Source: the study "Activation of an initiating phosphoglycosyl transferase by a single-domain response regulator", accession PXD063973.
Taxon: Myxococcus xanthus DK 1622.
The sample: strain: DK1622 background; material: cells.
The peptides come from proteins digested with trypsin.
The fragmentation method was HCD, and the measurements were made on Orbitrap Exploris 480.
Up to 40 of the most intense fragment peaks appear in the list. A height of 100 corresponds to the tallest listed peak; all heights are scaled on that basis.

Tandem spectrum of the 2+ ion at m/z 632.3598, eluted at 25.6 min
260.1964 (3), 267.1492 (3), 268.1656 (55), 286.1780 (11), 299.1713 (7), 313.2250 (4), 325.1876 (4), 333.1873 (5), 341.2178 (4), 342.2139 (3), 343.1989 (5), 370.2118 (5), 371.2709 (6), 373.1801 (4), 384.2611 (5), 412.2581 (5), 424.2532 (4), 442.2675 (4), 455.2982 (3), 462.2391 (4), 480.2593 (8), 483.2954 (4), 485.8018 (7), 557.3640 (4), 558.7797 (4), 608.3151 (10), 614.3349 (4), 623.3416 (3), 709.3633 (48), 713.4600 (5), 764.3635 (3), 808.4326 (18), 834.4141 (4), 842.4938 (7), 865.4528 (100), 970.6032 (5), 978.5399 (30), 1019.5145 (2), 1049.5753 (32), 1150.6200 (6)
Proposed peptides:
- LTALGVTQFSAR (90%)
Elemental formula: C56H94N16O17
Monoisotopic mass: 1262.6983 Da
Bond coverage: 9 of 11
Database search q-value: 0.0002
Observed mass: 1262.705 Da
Order not shown by the fragments: S10-R12
Annotation:
268.17	b3-H2O
286.18	b3
333.19	y3
341.22	internal ALGV
343.20	internal TALG
480.26	y4
608.32	y5
709.36	y6
808.43	y7
865.45	y8
978.54	y9
1049.58	y10
1150.62	y11